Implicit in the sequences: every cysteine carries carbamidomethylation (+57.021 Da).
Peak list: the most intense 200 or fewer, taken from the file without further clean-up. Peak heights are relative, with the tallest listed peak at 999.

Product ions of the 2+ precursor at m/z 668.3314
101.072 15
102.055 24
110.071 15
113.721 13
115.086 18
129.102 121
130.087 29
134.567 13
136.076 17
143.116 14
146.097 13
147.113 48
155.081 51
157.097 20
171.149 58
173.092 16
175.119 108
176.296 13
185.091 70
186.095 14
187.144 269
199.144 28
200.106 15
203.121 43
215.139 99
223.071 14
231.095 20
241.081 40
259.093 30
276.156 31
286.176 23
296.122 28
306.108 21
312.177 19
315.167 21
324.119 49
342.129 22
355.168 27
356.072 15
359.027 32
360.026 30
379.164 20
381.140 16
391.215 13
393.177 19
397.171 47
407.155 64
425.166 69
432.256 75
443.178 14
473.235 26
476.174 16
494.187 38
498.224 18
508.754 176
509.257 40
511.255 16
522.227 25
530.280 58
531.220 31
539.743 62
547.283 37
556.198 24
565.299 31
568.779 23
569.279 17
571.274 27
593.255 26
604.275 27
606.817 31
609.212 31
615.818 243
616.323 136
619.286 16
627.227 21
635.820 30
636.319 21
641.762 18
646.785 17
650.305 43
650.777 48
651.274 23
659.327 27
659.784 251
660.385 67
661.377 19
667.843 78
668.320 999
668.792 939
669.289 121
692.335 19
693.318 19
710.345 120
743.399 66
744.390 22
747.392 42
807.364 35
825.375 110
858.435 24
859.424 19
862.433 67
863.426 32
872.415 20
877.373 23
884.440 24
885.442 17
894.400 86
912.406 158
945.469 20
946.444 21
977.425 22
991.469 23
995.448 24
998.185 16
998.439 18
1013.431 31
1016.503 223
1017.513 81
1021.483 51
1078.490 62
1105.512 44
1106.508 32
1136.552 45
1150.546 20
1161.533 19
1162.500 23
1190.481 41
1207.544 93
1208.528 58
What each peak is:
175.119,y1
312.177,y2
530.280,y4
743.399,y6
858.435,y7
1021.483,y8
511.255,y8 2+
1150.546,y9
1207.544,y10
604.275,y10 2+
315.167,b3
593.255,b5
1161.533,b10
659.327,precursor-H2O 2+
102.055,immonium E
110.071,immonium H
136.076,immonium Y
Peptide call: KGEYDNVAFHR (0.90)
Elemental formula: C59H86N18O18; Calculated mass: 1334.6367 Da; Intensity explained: 8%; Cleavages seen: 8 of 10; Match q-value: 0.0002

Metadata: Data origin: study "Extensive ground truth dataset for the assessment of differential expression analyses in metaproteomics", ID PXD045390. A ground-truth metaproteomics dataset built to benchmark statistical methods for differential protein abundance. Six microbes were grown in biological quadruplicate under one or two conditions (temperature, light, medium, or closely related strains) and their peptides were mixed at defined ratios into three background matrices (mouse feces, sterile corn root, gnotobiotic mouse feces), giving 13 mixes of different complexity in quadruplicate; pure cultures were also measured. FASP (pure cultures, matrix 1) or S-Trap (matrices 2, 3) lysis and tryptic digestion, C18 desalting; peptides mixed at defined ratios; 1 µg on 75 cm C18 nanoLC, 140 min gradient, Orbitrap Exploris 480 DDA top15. The protease used was trypsin. Instrument = Orbitrap Exploris 480; fragmentation = HCD.